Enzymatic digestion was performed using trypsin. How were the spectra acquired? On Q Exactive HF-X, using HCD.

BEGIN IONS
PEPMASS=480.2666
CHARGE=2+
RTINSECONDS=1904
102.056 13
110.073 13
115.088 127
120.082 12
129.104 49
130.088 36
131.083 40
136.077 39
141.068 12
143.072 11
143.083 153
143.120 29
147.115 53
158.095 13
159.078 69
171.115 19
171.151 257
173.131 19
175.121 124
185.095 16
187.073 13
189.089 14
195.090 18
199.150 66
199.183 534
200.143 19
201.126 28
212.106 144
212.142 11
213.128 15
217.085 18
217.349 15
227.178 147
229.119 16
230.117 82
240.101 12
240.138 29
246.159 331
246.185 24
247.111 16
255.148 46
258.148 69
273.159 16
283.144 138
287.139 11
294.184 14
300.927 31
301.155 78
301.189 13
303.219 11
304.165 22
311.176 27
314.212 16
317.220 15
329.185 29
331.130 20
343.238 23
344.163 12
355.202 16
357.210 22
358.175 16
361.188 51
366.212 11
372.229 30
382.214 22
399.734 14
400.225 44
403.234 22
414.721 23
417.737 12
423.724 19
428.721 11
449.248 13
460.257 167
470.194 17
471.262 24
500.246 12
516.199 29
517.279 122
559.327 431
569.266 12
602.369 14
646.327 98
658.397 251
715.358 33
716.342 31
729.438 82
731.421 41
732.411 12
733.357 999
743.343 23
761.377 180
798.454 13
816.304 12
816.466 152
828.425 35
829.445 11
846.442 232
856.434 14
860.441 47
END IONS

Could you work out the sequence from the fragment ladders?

Precursor: m/z 480.2666; charge: 2+; neutral mass: 958.519 Da.

y ions in order from the C-terminus, measured from water plus a proton (19.018):
y1 175.121: +156.103 = R
y2 304.165: +129.044 = E
y3 403.234: +99.069 = V
y4 517.279: +114.045 = N
y5 646.327: +129.048 = E
y6 733.357: +87.030 = S
y7 846.442: +113.085 = L/I
From the final y ion to the whole peptide (MH+): 113.08 = L/I

Reading the b ions from the N-terminus, with a proton (1.007) as the start:
b2 227.178: +226.171 = a gap consistent with L/I + L/I
b3 314.212: +87.034 = S

matched_peptide = ILSENVER; calculated_mass = 958.508 Da. The masses do not tell L from I, so that choice is not read from the ladders.

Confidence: 99%
Peaks accounted for: y1 = 175.12, y2 = 304.17, y3 = 403.23, y4 = 517.28, y5 = 646.33, y6 = 733.36, y7 = 846.44, y7++ = 423.72, b2 = 227.18, b3 = 314.21, y1-NH3 = 158.10, y2-NH3 = 287.14, y6-H2O++ = 358.18, y7-H2O = 828.43, y7-H2O++ = 414.72, a2 = 199.18, p-H2O++ = 471.26, int SEN = 331.13, imm E = 102.06